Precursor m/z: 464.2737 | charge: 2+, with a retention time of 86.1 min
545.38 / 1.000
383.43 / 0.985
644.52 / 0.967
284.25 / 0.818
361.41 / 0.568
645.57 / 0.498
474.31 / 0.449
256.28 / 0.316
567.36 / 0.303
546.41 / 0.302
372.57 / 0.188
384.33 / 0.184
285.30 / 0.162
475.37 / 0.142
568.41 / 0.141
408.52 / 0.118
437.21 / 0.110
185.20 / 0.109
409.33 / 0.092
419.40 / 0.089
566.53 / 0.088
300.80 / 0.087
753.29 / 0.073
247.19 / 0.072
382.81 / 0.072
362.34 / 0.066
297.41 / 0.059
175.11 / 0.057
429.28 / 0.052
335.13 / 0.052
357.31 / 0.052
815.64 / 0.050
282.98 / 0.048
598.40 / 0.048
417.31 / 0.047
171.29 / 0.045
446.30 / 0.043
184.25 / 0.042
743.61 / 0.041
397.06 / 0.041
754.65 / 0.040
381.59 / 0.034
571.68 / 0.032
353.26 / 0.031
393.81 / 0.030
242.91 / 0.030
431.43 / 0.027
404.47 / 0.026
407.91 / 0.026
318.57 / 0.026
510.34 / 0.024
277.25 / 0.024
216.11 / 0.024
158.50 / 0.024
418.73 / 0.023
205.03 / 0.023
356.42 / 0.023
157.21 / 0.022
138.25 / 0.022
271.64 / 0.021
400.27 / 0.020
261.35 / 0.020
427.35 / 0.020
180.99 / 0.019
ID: (ac)-AAVVALWR
Probability: 99%
Modifications: acetylation on the N-terminus
Elemental formula: C44H70N12O10
Calculated monoisotopic mass: 926.5338 Da
Explained intensity: 77%
Bond coverage: 6 of 7
Residues whose order the peaks leave open: A1-A2
Ions assigned: 175.11 (y1), 185.20 (b2), 256.28 (a3), 284.25 (b3), 361.41 (y2), 362.34 (y2 isotope), 372.57 (y6++), 383.43 (b4), 384.33 (b4 isotope), 474.31 (y3), 475.37 (y3 isotope), 545.38 (y4), 546.41 (y4 isotope), 567.36 (b6), 568.41 (b6 isotope), 644.52 (y5), 645.57 (y5 isotope), 743.61 (y6)

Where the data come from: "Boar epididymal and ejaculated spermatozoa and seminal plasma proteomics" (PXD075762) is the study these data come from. The sample under study is from Sus scrofa domesticus. Conditions of this sample: strain: Pietrain; material: epididymal spermatozoa; health: mature fertile; fraction: gel band 15; extract: SDS extraction, SDS-PAGE in-gel tryptic digest. The digest was prepared with trypsin. Measured on LTQ Orbitrap Velos (CID). Low-resolution MS/MS; allow 0.5 m/z on fragment masses.